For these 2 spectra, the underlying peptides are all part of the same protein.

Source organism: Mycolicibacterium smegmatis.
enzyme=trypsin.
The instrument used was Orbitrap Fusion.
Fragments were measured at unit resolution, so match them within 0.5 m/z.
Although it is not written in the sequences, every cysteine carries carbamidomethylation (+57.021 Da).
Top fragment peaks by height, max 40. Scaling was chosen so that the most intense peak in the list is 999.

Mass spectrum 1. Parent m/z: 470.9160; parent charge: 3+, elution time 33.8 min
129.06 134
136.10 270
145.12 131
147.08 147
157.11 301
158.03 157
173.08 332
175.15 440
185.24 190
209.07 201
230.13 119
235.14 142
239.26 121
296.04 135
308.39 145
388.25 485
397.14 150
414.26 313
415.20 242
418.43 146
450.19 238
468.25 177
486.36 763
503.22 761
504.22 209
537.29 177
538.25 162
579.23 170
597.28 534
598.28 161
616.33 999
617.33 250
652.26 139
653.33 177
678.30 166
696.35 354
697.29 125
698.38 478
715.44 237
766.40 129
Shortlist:
1. ASHTAEVVLDNVR (0.99)
Marked peaks: y1 175.15, y3 388.25, y4 503.22, y5 616.33, y6 715.44, y11^3 418.43, b3 296.04, b4 397.14, b5 468.25, b6 597.28, b7 696.35, y1-H2O 157.11, b5-H2O 450.19, b6-H2O 579.23, b7-H2O 678.30, y4 13C 504.22, b6 13C 598.28, y5 13C 617.33, b7 13C 697.29

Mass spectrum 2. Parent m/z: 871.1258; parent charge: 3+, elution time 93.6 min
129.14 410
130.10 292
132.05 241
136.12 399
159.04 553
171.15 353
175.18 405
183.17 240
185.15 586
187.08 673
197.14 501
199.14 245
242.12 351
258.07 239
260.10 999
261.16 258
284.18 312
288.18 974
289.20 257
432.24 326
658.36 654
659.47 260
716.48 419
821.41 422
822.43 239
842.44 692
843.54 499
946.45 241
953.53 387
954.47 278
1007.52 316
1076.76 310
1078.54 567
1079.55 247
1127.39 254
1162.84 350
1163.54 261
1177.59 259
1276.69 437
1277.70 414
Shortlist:
1. TWATNGGIANVHIVVASVYPELGSR (0.99)
Marked peaks: y1 175.18, y2^2 132.05, y4 432.24, y6 658.36, y7 821.41, y9 1007.52, y10 1078.54, y11 1177.59, y12 1276.69, y21^2 1076.76, y22^2 1127.39, y23^2 1162.84, b2 288.18, a2 260.10, immonium Y 136.12, immonium W 159.04, y6 13C 659.47, y7 13C 822.43, y10 13C 1079.55, y12 13C 1277.70

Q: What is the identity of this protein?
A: Acyl-CoA dehydrogenase (MSMEG_0531, A0QPV4).

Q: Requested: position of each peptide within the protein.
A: TWATNGGIANVHIVVASVYPELGSR (160-184), ASHTAEVVLDNVR (211-223).

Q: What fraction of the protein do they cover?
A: Out of 403 residues, 38; that is 9%.